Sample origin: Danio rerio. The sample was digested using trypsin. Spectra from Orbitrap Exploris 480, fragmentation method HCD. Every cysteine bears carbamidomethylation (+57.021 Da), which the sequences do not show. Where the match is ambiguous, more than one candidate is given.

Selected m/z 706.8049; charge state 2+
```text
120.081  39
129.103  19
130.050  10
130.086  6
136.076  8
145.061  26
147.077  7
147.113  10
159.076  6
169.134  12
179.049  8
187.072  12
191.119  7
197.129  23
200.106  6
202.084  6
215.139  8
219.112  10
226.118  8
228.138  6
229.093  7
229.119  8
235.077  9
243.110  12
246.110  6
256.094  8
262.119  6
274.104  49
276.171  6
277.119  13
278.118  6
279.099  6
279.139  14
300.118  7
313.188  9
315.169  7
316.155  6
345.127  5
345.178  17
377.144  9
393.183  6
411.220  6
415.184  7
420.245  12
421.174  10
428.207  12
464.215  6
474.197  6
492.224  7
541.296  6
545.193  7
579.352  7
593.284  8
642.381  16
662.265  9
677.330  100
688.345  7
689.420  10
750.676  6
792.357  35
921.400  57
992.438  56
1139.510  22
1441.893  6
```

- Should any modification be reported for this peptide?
  No, nothing to report.

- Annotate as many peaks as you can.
  147.113 is y1 | 420.245 is y4 | 677.330 is y6 | 792.357 is y7 | 921.400 is y8 | 992.438 is y9 | 1139.510 is y10 | 145.061 is b2 | 274.104 is b3 | 421.174 is b4 | 129.103 is y1-H2O | 130.086 is y1-NH3 | 256.094 is b3-H2O | 474.197 is b5-H2O | 246.110 is a3 | 159.076 is GE-CO internal | 187.072 is GE internal | 191.119 is FA-CO internal | 219.112 is FA internal | 277.119 is EF internal | 120.081 is imm F

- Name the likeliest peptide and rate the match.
  * SGEFAEDPCSSVK, 99%

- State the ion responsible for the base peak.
  Identity of m/z 677.330: y6 - the last 6 residues (PCSSVK), charge 1+.

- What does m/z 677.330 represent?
  m/z 677.330 is due to y6, that is, the last 6 residues (PCSSVK), charge 1+.

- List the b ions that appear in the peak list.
  b2, b3 and b4.

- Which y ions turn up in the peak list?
  y1, y4, y6, y7, y8, y9 and y10.